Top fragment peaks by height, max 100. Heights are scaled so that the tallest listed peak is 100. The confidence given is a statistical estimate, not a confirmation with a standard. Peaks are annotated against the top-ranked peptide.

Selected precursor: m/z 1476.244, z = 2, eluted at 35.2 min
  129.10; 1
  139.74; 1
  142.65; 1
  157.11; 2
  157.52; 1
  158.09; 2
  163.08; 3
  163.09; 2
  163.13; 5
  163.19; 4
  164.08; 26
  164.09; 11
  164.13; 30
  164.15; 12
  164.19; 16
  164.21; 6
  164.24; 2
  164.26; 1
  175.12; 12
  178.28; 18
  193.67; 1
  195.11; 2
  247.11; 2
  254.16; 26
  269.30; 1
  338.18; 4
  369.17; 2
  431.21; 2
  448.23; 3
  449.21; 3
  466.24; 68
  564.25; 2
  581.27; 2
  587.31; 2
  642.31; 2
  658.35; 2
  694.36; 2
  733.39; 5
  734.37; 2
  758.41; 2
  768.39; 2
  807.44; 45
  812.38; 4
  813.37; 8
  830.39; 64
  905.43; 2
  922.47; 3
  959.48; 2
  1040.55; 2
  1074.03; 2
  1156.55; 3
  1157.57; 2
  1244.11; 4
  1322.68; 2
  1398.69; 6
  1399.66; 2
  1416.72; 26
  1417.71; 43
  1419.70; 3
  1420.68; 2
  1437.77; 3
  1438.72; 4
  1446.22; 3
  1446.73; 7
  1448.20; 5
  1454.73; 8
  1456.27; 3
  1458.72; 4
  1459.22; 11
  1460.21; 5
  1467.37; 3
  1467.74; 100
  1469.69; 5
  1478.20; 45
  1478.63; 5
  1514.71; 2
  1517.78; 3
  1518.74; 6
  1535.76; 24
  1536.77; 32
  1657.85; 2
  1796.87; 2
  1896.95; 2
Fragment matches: [(175.12, "y1+"), (338.18, "y2+"), (466.24, "y3+"), (581.27, "y4+"), (694.36, "y5+"), (807.44, "y6+"), (922.47, "y7+"), (1156.55, "y9+"), (1416.72, "y11+"), (254.16, "b2+"), (587.31, "b4+"), (658.35, "b5+"), (830.39, "b7+"), (1535.76, "b13+"), (768.39, "b13++"), (157.11, "y1-H2O+"), (158.09, "y1-NH3+"), (448.23, "y3-H2O+"), (449.21, "y3-NH3+"), (564.25, "y4-NH3+"), (905.43, "y7-NH3+"), (1398.69, "y11-H2O+"), (1514.71, "y12-NH3+"), (812.38, "b7-H2O+"), (813.37, "b7-NH3+"), (1518.74, "b13-NH3+"), (1467.74, "prec-NH3++"), (431.21, "PWF internal"), (1417.71, "y11+ isotope"), (1536.77, "b13+ isotope")]
Putative IDs:
1. RPWFAGDKVTYVDFLAYDILDQYR: 0.99
Cleavages seen: 13 of 23; Residues whose order the peaks leave open: R1-P2, W3-F4, G6-D7, K8-D13, F14-L15, A16-Y17

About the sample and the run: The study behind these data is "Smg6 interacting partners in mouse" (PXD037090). The sample comes from Mus musculus. The protease used was trypsin. Mass spectrometer LTQ Orbitrap Elite, fragmentation HCD.